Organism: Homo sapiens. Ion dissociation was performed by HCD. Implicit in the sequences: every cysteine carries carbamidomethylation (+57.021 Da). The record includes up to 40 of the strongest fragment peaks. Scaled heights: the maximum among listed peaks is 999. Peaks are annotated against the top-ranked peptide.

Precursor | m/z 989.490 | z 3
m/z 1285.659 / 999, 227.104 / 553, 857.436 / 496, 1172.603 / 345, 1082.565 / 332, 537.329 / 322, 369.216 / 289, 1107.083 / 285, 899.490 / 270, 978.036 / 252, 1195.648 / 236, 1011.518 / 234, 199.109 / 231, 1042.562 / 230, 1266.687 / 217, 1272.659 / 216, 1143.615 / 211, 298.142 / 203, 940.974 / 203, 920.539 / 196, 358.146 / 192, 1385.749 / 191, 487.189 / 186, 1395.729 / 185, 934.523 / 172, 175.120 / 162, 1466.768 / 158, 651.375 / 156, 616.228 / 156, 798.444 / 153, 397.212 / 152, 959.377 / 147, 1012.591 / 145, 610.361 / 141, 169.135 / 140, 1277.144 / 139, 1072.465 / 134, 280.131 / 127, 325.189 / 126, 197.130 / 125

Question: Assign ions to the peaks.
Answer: 169.135 internal VP-CO, 175.120 y1, 197.130 internal VP, 199.109 internal PE-CO, 227.104 internal PE, 280.131 b3-H2O, 298.142 b3, 358.146 internal PEM, 369.216 a4, 397.212 b4, 487.189 internal PEME, 537.329 y4, 651.375 y5, 798.444 y6, 899.490 y7, 934.523 y16++, 978.036 y17++, 1042.562 y18++, 1107.083 y19++, 1143.615 y9, 1172.603 y20++, 1272.659 y10, 1277.144 y22-NH3++, 1285.659 y22++, 1385.749 y11

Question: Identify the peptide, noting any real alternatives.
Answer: (-17.03)-QSVVPEMEESGAQLLLEMLTFNPHKR
Probability correct: 0.90
Close rivals: none close

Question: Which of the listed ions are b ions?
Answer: b3 and b4.

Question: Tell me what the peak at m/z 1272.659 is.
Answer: m/z: 1272.659 | Ion: y10 | Description: the last 10 residues (EMLTFNPHKR), charge 1+

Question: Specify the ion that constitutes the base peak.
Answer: m/z 1285.659 is labelled y22++, which refers to the last 22 residues (PEMEESGAQLLLEMLTFNPHKR), charge 2+.

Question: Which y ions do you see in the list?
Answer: y1, y4, y5, y6, y7, y9, y10, y11, y16, y17, y18, y19, y20 and y22.